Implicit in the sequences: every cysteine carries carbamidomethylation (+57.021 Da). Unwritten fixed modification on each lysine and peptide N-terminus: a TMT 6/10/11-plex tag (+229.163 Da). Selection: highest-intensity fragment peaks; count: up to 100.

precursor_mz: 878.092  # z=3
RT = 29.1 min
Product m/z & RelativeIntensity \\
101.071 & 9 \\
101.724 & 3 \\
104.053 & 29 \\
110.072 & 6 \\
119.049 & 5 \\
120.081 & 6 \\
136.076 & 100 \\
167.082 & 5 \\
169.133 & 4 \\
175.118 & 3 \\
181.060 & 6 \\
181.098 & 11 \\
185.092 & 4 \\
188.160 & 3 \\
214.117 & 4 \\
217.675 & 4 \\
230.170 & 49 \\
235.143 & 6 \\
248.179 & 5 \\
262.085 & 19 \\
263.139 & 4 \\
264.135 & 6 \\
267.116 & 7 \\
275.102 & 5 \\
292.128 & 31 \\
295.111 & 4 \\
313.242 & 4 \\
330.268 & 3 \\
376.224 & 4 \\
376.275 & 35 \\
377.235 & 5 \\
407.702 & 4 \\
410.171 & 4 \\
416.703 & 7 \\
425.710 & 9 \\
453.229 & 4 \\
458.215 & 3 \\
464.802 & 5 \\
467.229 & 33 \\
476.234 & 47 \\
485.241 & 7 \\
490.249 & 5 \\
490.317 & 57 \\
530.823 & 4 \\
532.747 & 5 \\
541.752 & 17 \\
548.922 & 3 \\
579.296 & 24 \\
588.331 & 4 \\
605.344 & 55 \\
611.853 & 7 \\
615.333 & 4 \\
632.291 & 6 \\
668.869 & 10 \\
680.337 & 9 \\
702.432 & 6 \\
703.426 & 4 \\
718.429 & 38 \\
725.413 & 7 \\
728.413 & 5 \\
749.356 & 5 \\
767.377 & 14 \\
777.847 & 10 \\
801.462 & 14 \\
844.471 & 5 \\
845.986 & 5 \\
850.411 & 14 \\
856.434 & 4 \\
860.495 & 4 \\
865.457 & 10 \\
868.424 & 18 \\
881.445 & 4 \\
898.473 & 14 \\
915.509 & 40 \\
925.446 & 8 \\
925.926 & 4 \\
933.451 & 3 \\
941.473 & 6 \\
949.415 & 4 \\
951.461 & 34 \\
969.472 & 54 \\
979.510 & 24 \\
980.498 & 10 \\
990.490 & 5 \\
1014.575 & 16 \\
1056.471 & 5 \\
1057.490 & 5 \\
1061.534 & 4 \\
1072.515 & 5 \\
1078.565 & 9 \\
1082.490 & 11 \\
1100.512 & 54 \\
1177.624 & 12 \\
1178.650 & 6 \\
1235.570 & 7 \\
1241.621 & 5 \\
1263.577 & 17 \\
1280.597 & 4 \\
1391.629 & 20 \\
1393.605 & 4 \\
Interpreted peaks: y1+ = 376.275, y2+ = 490.317, y3+ = 605.344, y4+ = 718.429, y5+ = 865.457, y6+ = 979.510, y6++ = 490.249, y7+ = 1078.565, y8+ = 1241.621, y13++ = 933.451, b1+ = 377.235, b3+ = 579.296, b4+ = 680.337, b5+ = 767.377, b6+ = 868.424, b7+ = 969.472, b8+ = 1100.512, b9+ = 1263.577, b10+ = 1391.629, y5-CH4SO+ = 801.462, y6-CH4SO+ = 915.509, y7-CH4SO+ = 1014.575, y7-NH3+ = 1061.534, b5-H2O+ = 749.356, b6-H2O+ = 850.411, b7-H2O+ = 951.461, b8-H2O+ = 1082.490, a7+ = 941.473, a8+ = 1072.515, a9+ = 1235.570, internal-VN = 214.117, internal-YV-CO = 235.143, internal-NM(ox) = 262.085, internal-YV = 263.139, internal-YQ-CO = 264.135, internal-MY-CO = 267.116, internal-YQ = 292.128, internal-MY = 295.111, Q immonium = 101.071, M immonium = 104.053, F immonium = 120.081, Y immonium = 136.076, cleaved tag = 230.170
Candidates, best first:
1) FSDTSTTMYQYVNM(ox)IDNK, very high, 99%
Mods: oxidation on M14
Formula: C109[13C]8H180N24[15N]2O38S2
Calculated monoisotopic mass: 2631.2602 Da
Explained intensity: 69%
Cleavages seen: 16 of 17
Protein's organism: Gallus gallus
Order not fixed by the main ion series: S2-D3

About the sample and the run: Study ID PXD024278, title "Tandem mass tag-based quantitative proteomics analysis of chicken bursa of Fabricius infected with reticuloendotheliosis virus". Organism(s): Gallus gallus. The sample was digested using trypsin. MS/MS on Q Exactive Plus, fragmentation by HCD.